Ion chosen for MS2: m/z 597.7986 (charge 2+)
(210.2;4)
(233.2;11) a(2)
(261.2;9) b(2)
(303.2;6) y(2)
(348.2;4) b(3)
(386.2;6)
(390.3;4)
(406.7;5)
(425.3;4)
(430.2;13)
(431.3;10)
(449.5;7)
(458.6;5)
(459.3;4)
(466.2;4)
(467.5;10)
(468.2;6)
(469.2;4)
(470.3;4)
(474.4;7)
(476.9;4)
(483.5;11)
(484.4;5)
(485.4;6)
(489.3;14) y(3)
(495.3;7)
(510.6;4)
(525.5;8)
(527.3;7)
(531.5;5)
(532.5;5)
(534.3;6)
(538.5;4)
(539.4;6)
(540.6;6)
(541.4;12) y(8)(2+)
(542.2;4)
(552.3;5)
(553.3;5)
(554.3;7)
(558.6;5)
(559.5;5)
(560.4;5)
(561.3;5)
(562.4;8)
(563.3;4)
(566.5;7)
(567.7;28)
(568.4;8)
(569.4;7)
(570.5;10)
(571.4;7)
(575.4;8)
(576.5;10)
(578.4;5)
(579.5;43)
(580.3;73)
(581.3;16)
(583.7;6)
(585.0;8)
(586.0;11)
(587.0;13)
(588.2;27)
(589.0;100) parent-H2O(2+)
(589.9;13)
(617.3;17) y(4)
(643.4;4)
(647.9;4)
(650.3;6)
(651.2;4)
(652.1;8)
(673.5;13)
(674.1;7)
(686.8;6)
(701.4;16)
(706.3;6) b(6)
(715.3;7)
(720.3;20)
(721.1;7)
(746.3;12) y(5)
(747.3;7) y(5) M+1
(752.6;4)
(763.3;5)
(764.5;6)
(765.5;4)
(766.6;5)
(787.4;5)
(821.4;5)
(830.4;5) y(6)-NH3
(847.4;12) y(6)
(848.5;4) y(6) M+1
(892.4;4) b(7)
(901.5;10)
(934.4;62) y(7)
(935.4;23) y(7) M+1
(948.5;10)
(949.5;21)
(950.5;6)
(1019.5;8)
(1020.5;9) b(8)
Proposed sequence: LFSTEQWQR 99%
Chemical formula: C54H79N15O16; Intensity explained: 30%; Bond coverage: 8 of 8; Protein's organism: Chlamydomonas reinhardtii; Measured neutral mass: 1193.583 Da; Stretches of unproven order: none

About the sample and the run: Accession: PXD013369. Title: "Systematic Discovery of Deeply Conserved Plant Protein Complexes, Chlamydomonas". The sample is from Chlamydomonas reinhardtii. Recorded for this sample: run type: fraction series; material: whole cells; fraction: 50. Peptides were generated by digestion with trypsin. Precursor fragmentation: CID. MS2 resolution: low (0.5 m/z tolerance).